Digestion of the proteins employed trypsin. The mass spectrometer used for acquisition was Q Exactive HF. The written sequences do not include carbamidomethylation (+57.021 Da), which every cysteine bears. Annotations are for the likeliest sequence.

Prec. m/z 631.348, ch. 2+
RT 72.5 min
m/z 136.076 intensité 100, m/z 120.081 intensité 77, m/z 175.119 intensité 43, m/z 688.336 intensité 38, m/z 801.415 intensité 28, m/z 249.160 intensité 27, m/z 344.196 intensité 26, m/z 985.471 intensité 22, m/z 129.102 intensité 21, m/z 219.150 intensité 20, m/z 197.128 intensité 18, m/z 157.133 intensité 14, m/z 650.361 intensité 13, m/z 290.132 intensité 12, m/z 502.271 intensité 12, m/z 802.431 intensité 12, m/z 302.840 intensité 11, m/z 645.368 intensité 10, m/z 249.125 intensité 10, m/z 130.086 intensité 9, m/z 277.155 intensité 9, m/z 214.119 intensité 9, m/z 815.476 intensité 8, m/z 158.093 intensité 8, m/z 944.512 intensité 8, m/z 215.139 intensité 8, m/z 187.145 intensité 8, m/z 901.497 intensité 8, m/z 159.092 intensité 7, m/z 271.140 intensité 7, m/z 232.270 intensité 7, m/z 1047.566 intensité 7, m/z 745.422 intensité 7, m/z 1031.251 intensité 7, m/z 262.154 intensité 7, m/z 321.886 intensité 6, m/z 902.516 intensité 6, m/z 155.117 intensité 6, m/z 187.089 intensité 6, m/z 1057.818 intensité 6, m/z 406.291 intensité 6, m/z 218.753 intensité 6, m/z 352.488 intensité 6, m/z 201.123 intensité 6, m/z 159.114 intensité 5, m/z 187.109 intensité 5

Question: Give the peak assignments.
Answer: 175.119 -> y1 | 502.271 -> y4 | 688.336 -> y6 | 801.415 -> y7 | 1047.566 -> y9 | 215.139 -> b2 | 158.093 -> y1-NH3 | 197.128 -> b2-H2O | 344.196 -> b3-H2O | 187.145 -> a2 | 120.081 -> imm. F

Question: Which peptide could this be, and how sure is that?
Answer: LTFVLGEQAQR, 0.99

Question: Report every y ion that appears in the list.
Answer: y1, y4, y6, y7 and y9.

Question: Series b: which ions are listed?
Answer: b2.

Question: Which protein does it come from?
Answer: Siderophore ABC transporter, ATP-binding/permease protein (nrpA, B4EXY1, Proteus mirabilis), residues 298 to 308.